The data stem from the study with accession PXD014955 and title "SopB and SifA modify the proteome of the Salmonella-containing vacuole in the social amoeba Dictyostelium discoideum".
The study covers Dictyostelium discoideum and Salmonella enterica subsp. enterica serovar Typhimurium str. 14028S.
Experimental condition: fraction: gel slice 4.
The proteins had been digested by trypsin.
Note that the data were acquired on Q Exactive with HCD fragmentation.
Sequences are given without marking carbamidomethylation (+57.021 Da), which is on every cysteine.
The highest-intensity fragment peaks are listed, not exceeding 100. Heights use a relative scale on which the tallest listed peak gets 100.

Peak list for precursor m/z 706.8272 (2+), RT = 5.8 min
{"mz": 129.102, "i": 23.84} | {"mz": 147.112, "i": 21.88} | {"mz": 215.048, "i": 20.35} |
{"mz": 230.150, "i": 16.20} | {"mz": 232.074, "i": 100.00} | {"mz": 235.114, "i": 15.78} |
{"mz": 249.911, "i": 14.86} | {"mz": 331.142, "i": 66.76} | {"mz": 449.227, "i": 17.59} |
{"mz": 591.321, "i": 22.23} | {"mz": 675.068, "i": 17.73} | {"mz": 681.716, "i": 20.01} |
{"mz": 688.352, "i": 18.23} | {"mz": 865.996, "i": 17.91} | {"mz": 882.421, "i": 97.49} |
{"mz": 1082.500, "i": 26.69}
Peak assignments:
m/z 147.112: y1
m/z 882.421: y8
m/z 1082.500: y10
m/z 232.074: b2
m/z 331.142: b3
m/z 129.102: y1-H2O
m/z 230.150: y2-H2O
Best match: ACVAEPHDGEVTK - 0.90
Modified residues: only the fixed ones | Calculated monoisotopic mass: 1411.6402 Da | Precursor mass error: -0.2 ppm | Matched intensity: 68% | Backbone bonds with an ion: 4 of 12 | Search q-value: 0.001 | Protein: AAA ATPase domain-containing protein (DD8-14, Q58A41) | Position in protein: 35-47 | Observed mass: 1411.640 Da | Residues the ladder does not order: A1-C2, A4-E5, P6-T12